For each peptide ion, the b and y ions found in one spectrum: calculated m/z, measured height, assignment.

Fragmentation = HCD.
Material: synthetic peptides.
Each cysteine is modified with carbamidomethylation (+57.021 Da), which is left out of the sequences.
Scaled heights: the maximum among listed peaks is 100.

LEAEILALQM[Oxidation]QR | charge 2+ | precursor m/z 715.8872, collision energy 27
175.119	7	y1
243.134	42	b2
303.178	8	y2
314.171	36	b3
438.242	4	y7++
443.214	53	b4
450.213	17	y3
494.784	3	y8++
556.298	35	b5
578.271	44	y4
594.824	2	y10++
669.382	12	b6
691.356	56	y5
740.419	14	b7
762.393	100	y6
853.503	4	b8
875.477	98	y7
981.562	2	b9
988.561	37	y8
1117.603	15	y9
1188.641	25	y10
1317.683	2	y11

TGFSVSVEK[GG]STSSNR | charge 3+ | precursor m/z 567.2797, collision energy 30
159.076	37	b2
175.119	22	y1
289.162	5	y2
306.145	17	b3
376.194	15	y3
393.177	7	b4
447.225	25	y7++
463.226	48	y4
511.747	20	y8++
564.274	44	y5
604.797	47	y10++
651.306	100	y6
654.331	24	y11++
697.847	39	y12++
771.381	20	y13++
799.892	11	y14++
893.444	34	y7
1022.486	39	y8
1121.555	11	y9
1208.587	22	y10

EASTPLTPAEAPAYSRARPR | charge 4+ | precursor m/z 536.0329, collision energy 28
175.119	1	y1
201.087	7	b2
288.119	1	b3
358.537	6	y9+++
382.216	5	y10+++
389.167	1	b4
425.230	1	y11+++
481.260	48	y13+++
514.943	25	y14+++
537.302	22	y9++
572.820	12	y10++
584.988	36	y16+++
599.304	2	b6
618.671	3	y17+++
637.342	13	y11++
672.860	15	y12++
721.387	100	y13++
771.910	32	y14++
828.452	6	y15++
876.979	3	y16++

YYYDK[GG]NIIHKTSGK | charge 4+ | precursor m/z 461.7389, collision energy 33
147.113	16	y1
204.134	16	y2
260.658	4	y5++
291.166	25	y3
295.184	2	y8+++
327.134	39	b2
329.188	57	y6++
385.730	30	y7++
392.214	59	y4
442.216	1	b9+++
442.272	19	y8++
452.253	2	y11+++
490.197	3	b3
499.293	27	y9++
506.607	33	y12+++
520.309	60	y5
560.962	9	y13+++
605.224	5	b4
620.362	27	y10++
657.368	100	y6
677.875	51	y11++
759.407	26	y12++
770.452	45	y7
883.536	14	y8
997.579	15	y9

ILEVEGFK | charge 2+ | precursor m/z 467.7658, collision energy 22
227.175	35	b2
351.203	3	y3
356.218	5	b3
411.224	5	y7++
480.245	4	y4
579.314	11	y5
708.356	100	y6
821.440	36	y7

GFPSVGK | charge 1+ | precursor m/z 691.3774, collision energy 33
147.113	6	y1
204.134	20	y2
205.097	3	b2
302.150	6	b3
303.203	26	y3
389.182	7	b4
390.235	9	y4
487.287	100	y5
488.250	5	b5
634.356	3	y6

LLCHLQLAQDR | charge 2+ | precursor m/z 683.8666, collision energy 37
175.119	49	y1
227.175	12	b2
290.146	6	y2
387.206	15	b3
418.204	10	y3
489.242	34	y4
490.767	29	y8++
524.265	15	b4
570.783	19	y9++
602.326	40	y5
627.325	8	y10++
637.349	9	b5
730.384	87	y6
765.408	9	b6
843.468	100	y7
980.527	55	y8
1140.558	36	y9
1253.642	5	y10

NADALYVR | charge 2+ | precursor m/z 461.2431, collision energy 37
175.119	100	y1
186.087	24	b2
274.187	13	y2
301.114	22	b3
437.251	54	y3
550.335	39	y4
621.372	61	y5
736.399	59	y6
807.436	14	y7

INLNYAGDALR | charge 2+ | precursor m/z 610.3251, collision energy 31
175.119	9	y1
228.134	100	b2
288.203	3	y2
341.218	12	b3
359.240	24	y3
383.198	1	y7++
455.261	4	b4
474.267	4	y4
496.762	1	y9++
531.289	43	y5
602.326	70	y6
618.325	4	b5
689.362	1	b6
765.389	60	y7
879.432	80	y8
992.516	65	y9
1106.559	18	y10

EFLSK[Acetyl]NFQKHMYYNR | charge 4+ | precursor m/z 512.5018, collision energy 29
175.119	3	y1
442.198	6	y6++
452.225	5	y3
467.556	3	y10+++
524.258	11	y11+++
553.268	100	y12+++
570.274	3	y8++
590.963	36	y13+++
615.289	10	y4
639.986	3	y14+++
643.809	5	y9++
647.340	9	b5
700.830	23	y10++
746.329	8	y5
785.883	8	y11++
829.399	8	y12++
883.388	5	y6

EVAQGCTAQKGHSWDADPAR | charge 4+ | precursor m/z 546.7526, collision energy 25
172.108	4	y3++
229.118	7	b2
343.209	26	y3
415.693	1	y7++
458.236	4	y4
480.232	2	y13+++
513.915	2	y14+++
514.237	2	b14+++
527.739	2	y9++
529.273	7	y5
567.258	6	y15+++
586.266	100	y16+++
620.297	4	y11++
628.952	29	y17+++
644.300	7	y6
646.951	14	b18+++
652.631	79	y18+++
684.326	2	y12++
685.654	2	y19+++
719.845	4	y13++
770.369	5	y14++
770.852	4	b14++
830.379	2	y7
878.895	7	y16++
917.411	2	y8

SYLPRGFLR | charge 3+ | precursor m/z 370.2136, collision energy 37
175.119	92	y1
251.103	16	b2
288.203	7	y2
324.701	11	y5++
373.227	100	y6++
429.769	93	y7++
435.271	7	y3
492.293	72	y4
511.301	18	y8++
617.341	2	b5
648.394	1	y5
745.447	3	y6

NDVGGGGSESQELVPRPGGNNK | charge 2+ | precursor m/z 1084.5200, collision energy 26
230.077	9	b2
329.146	9	b3
386.167	5	b4
586.294	11	y6
644.263	5	b8
773.306	8	b9
839.448	100	y8
863.429	12	y17++
891.940	14	y18++
920.451	45	y19++
938.517	26	y9
969.985	95	y20++
988.397	6	b11
1011.467	5	b21++
1027.499	10	y21++
1051.601	11	y10
1117.439	11	b12
1180.643	8	y11
1230.523	12	b13
1308.702	6	y12
1329.592	26	b14
1395.734	19	y13
1524.776	6	y14
1582.746	8	b16
1839.894	12	y19